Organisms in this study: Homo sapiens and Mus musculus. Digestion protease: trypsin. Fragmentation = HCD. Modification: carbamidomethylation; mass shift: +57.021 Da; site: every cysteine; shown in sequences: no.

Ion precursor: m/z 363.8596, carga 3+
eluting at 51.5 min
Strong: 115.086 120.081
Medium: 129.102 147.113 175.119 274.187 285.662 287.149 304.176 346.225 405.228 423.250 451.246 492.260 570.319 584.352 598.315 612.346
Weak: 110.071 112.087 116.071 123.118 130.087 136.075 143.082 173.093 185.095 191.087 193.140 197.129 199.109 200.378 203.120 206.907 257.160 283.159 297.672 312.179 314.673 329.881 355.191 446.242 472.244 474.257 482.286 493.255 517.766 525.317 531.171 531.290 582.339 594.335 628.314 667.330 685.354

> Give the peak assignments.
mz,ion
175.119,y1
274.187,y2
405.228,y3
203.120,y3^2
492.260,y4
304.176,b2
451.246,b3
598.315,b4
685.354,b5
257.160,y2-NH3
474.257,y4-H2O
287.149,b2-NH3
667.330,b5-H2O
423.250,a3
570.319,a4
112.087,immonium R-NH3
120.081,immonium F

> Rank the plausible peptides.
FRFFSMVR [almost certain, 99%]